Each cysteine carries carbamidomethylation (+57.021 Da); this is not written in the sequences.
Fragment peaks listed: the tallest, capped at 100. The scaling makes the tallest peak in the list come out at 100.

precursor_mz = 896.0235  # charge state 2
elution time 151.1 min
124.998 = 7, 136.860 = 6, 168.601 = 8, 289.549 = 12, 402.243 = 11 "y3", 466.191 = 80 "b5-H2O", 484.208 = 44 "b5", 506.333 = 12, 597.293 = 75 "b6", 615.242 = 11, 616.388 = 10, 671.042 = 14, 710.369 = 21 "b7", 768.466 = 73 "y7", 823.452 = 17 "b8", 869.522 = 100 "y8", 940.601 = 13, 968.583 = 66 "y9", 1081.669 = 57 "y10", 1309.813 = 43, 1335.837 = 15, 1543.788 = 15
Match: [Gln->pyro-Glu]-QLDSGLLLVTGPLVINR
P(correct): 0.90
Formula: C81H139N21O24
Error: +1.3 ppm
Bonds covered: 7 of 16
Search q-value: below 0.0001
Protein match: Large ribosomal subunit protein eL6 (Rpl6, P47911)
Taxon: Mus musculus

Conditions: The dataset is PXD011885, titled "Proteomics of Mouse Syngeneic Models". Source species: Mus musculus. Conditions of this sample: strain: LLCsr; tumor type: lung cancer; extract: membrane-enriched fraction. The peptides come from proteins digested with trypsin. Spectra were acquired by HCD fragmentation; the instrument was Q Exactive.